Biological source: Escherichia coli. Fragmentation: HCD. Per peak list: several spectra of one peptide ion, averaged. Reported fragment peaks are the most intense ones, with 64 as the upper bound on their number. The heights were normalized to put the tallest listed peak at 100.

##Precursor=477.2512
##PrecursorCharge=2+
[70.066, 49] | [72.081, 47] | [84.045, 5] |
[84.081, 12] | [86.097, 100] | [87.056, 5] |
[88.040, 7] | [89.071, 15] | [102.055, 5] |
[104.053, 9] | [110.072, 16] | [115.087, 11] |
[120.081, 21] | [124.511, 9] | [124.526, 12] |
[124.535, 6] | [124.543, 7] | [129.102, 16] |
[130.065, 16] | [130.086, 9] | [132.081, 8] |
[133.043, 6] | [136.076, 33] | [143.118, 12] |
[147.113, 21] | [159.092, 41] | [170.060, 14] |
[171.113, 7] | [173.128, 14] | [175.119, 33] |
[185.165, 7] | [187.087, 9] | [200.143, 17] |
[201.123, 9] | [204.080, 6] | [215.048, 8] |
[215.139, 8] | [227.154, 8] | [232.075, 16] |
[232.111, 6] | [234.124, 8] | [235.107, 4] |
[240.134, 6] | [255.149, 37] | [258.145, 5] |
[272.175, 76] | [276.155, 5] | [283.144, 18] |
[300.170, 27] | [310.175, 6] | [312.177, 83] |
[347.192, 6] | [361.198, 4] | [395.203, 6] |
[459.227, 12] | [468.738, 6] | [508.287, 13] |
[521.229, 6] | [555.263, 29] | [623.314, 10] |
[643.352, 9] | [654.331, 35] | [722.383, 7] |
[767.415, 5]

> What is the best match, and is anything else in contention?
WLVGADHR
Est. probability: 99%
Other possibilities: nothing close

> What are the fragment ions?
ion	m/z
imm(V)	72.081
imm(L/I)	86.097
imm(D)	88.040
imm(H)	110.072
imm(W)	159.092
y1+	175.119
a2+	272.175
b2+	300.170
y2+	312.177
prec-NH3++	468.738
y5+	555.263
y6+	654.331
y7+	767.415

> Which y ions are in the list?
y1, y2, y5, y6 and y7.